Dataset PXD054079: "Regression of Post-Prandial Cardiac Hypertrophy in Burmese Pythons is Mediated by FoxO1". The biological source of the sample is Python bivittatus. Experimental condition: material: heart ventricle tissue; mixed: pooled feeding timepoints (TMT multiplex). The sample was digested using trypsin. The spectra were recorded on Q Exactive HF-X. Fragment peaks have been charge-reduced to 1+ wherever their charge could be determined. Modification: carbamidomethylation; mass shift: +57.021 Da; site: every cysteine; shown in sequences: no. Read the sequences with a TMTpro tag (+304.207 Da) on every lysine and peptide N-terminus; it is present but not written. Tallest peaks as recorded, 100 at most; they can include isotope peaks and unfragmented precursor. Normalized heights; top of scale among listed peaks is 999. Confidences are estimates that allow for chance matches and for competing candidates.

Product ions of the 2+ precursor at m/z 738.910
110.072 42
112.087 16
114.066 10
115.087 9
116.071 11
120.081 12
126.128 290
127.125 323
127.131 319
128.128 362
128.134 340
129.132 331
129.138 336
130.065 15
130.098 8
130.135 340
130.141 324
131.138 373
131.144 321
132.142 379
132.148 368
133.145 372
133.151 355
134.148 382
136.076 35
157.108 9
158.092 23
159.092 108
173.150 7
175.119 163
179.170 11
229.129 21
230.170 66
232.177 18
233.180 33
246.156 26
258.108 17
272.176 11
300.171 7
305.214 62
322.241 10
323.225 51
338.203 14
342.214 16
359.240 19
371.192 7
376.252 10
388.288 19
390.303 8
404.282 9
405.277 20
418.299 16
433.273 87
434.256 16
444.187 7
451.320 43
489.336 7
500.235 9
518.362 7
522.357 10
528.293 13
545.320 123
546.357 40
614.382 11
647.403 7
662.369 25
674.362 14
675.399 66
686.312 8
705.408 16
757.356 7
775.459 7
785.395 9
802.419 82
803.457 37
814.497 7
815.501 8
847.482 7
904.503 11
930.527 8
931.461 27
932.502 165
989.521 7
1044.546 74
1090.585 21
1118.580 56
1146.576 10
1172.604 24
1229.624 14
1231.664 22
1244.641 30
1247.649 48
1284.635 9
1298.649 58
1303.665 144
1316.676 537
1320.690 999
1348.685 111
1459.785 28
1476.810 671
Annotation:
- 112.087: imm(R-NH3)
- 126.128: reporter ion
- 127.125: reporter ion
- 127.131: reporter ion
- 128.128: reporter ion
- 128.134: reporter ion
- 129.132: reporter ion
- 129.138: reporter ion
- 130.135: reporter ion
- 130.141: reporter ion
- 131.138: reporter ion
- 131.144: reporter ion
- 132.142: reporter ion
- 132.148: reporter ion
- 133.145: reporter ion
- 133.151: reporter ion
- 134.148: reporter ion
- 157.108: y_1-H2O+
- 158.092: y_1-NH3+
- 159.092: imm(W)
- 175.119: y_1+
- 229.129: y_2-NH3+
- 246.156: y_2+
- 305.214: intact tag
- 342.214: y_3-NH3+
- 359.240: y_3+
- 371.192: LEQ internal
- 405.277: a_1+
- 433.273: b_1+
- 444.187: QEW internal
- 500.235: LEQE internal
- 518.362: a_2+
- 528.293: y_4-NH3+
- 545.320: y_4+
- 546.357: b_2+
- 647.403: a_3+
- 674.362: y_5+
- 675.399: b_3+
- 775.459: a_4+
- 785.395: y_6-NH3+
- 802.419: y_6+
- 803.457: b_4+
- 904.503: a_5+
- 931.461: y_7+
- 932.502: b_5+
- 1044.546: y_8+
- 1090.585: a_6+
- 1118.580: b_6+
- 1231.664: b_7+
- 1476.810: precursor+
Possible identities:
* QLEQEWLAR (confidence 0.99)
Bonds covered: 8 of 8
Organism: Python bivittatus
Neutral mass: 1475.805 Da
Residues the ladder does not order: none